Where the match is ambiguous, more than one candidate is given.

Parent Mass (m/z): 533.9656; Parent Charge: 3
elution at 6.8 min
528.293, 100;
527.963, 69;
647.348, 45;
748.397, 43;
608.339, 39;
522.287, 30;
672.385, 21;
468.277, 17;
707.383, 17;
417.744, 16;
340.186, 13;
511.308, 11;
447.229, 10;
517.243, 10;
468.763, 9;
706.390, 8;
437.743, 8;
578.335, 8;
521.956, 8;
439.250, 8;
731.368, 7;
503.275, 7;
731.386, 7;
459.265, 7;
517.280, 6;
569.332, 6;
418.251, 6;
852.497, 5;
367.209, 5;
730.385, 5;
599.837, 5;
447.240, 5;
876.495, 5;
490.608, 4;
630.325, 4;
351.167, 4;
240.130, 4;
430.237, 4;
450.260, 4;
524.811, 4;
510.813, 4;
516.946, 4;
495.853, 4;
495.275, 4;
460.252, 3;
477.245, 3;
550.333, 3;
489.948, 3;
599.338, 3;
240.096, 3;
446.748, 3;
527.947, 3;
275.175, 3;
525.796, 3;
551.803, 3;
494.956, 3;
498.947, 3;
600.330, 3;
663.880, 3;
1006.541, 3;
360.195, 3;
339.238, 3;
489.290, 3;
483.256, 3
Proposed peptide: QQKPLEKTISSRAN
P(correct): 99%
PTMs: none
Formula: C67H118N22O23
Cleavages seen: 8 of 13
Protein: Synemin (Synm, Q70IV5)
Residues: 412-425
Order taken from the database: P4-L5, I9-S10, R12-N14
Peak identities:
  360.195 y3
  447.229 y4
  647.348 y6
  748.397 y7
  876.495 y8
  503.275 y9++
  608.339 y11++
  672.385 y12++
  852.497 b7
  517.243 y5-NH3
  630.325 y6-NH3
  730.385 y7-H2O
  731.368 y7-NH3
  430.237 y8-NH3++
  599.338 y11-H2O++
  599.837 y11-NH3++
  663.880 y12-NH3++
  240.096 b2-NH3
  367.209 b3-H2O
  578.335 b5-NH3
  706.390 b6-H2O
  707.383 b6-NH3
  417.744 b7-H2O++
  468.277 b8-H2O++
  468.763 b8-NH3++
  524.811 b9-H2O++
  527.963 p-H2O+++
  528.293 p-NH3+++
  339.238 int. KPL
  340.186 int. PLE
  569.332 int. PLEKT

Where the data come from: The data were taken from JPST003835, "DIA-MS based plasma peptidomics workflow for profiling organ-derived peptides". Species sampled: Mus musculus. The peptides under study were measured in the absence of a protease digestion step. Acquisition was done on timsTOF HT.